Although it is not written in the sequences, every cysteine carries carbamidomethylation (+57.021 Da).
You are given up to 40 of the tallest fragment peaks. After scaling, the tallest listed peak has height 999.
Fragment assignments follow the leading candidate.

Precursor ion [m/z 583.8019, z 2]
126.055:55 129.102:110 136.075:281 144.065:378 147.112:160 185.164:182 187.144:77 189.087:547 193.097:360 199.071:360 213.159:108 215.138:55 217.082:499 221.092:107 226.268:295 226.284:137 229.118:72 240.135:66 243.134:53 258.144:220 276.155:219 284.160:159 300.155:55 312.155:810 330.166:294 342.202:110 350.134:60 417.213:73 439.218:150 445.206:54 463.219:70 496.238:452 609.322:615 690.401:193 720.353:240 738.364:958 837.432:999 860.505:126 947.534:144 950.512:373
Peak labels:
  147.11 y_1+ +K
  276.16 y_2+ +E
  439.22 y_3+ +Y
  496.24 y_4+ +G
  609.32 y_5+ +L
  738.36 y_6+ +E
  837.43 y_7+ +V
  950.51 y_8+ +L
  217.08 b_2+ +DT
  330.17 b_3+ +L
  129.10 y_1-H2O+
  258.14 y_2-H2O+
  720.35 y_6-H2O+
  199.07 b_2-H2O+
  312.16 b_3-H2O+
  189.09 a_2+
  185.16 internal LV-CO
  187.14 internal TL-CO
  193.10 internal GY-CO
  213.16 internal LV
  215.14 internal TL
  221.09 internal GY
  229.12 internal VE
  243.13 internal EL
  300.16 internal ELG
  342.20 internal LVE
  350.13 internal GYE
  463.22 internal ELGY
  136.08 imm. Y
Call: DTLVELGYEK - secure, 99%
PTMs: none
Elemental formula: C52H83N11O19
Precursor mass error: +2.2 ppm
Matched intensity: 84%
Backbone bonds with an ion: 8 of 9
From protein: Elongation factor 3 (CHLRE_04g222700v5, A8ISZ1)
Location: 854-863

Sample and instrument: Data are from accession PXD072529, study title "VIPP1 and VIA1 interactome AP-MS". The study covers Synechocystis sp. PCC 6803 and Chlamydomonas reinhardtii. Experimental condition: extract: co-immunoprecipitation eluate, in-gel trypsin digest. Proteolytic enzyme: trypsin. The peptide ions were fragmented by HCD.